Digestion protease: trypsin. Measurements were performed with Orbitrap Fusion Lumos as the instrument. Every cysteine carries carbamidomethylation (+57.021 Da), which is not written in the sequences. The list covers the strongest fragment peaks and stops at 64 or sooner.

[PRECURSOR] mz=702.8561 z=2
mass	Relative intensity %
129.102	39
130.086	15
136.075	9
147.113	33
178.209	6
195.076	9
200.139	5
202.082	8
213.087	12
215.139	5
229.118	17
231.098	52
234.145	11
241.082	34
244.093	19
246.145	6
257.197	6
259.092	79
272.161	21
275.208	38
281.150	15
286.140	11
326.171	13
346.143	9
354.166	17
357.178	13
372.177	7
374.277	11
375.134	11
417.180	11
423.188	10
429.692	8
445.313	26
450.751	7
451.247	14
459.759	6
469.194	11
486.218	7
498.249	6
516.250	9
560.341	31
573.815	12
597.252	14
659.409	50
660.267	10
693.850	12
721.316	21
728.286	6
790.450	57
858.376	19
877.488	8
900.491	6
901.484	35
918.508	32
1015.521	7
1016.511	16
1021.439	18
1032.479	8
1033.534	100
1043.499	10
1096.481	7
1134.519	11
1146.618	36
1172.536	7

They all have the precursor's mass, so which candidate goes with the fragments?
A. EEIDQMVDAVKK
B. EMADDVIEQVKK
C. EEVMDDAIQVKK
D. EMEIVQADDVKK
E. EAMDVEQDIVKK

A - EEIDQMVDAVKK.

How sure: 99%
Ion assignments: y9+ 1033.534 | b2+ 259.092 | y7+ 790.450 | a2+ 231.098 | y6+ 659.409 | y1-H2O+ 129.102 | y2+ 275.208 | y10+ 1146.618 | y8-NH3+ 901.484 | b2-H2O+ 241.082 | y1+ 147.113 | y8+ 918.508 | y5+ 560.341 | y4+ 445.313 | int. DQ 244.093 | b3-H2O+ 354.166 | int. ID 229.118 | y9-NH3+ 1016.511 | y1-NH3+ 130.086 | b5-H2O+ 597.252 | y8-NH3++ 451.247 | int. IDQ 357.178 | precursor-H2O++ 693.850 | y10++ 573.815 | int. DQM 375.134 | int. MVDA 417.180 | b4-H2O+ 469.194 | y3+ 374.277 | int. VDA 286.140 | int. MVD 346.143 | y9-H2O+ 1015.521 | y8-H2O++ 450.751 | int. EIDQ 486.218 | b3+ 372.177 | y2-H2O+ 257.197 | b6-H2O+ 728.286 | y8++ 459.759 | y8-H2O+ 900.491
Likely also present: TGLLYHGWDESK (2+, m/z 703.34): y2+ 234.145 | b3+ 272.161 | y6+ 721.316 | y7+ 858.376 | y8+ 1021.439 | b9+ 1043.499 | y9+ 1134.519 | b10+ 1172.536